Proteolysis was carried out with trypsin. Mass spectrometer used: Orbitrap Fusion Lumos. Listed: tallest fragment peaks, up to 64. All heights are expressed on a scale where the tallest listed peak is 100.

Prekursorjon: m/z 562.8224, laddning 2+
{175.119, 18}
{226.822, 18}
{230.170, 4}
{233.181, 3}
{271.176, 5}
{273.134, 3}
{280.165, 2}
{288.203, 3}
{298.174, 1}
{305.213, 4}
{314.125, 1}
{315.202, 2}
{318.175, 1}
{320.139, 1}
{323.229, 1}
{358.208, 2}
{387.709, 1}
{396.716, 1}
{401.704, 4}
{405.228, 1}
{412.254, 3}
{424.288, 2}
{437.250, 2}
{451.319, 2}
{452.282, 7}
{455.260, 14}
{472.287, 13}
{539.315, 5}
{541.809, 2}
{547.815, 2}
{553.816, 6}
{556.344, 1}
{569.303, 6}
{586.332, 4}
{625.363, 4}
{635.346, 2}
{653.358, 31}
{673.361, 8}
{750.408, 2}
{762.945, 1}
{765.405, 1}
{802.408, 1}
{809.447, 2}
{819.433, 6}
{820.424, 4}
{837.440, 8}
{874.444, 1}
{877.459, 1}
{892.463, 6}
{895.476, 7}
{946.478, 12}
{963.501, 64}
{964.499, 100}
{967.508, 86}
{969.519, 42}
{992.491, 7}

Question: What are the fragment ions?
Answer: 175.119 y1 +R, 288.203 y2 +L, 472.287 y4 +PS, 586.332 y5 +N, 673.361 y6 +S, 452.282 b1 +[TMTpro]-F, 539.315 b2 +S, 653.358 b3 +N, 750.408 b4 +P, 837.440 b5 +S, 271.176 y2-NH3, 358.208 y3-NH3, 455.260 y4-NH3, 569.303 y5-NH3, 635.346 b3-H2O, 819.433 b5-H2O, 424.288 a1, 625.363 a3, 809.447 a5, 553.816 parent-H2O^2, 280.165 PSL-H2O internal, 298.174 PSL internal, 305.213 intact tag

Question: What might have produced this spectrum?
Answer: [TMTpro]-FSNPSLR
Confidence: secure

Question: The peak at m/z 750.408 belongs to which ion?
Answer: m/z 750.408 corresponds to b4, i.e. the first 4 residues (FSNP), charge 1+.

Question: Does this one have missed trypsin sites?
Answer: None.

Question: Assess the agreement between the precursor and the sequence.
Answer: The error is -0.7 ppm relative to the theoretical m/z of 562.8228.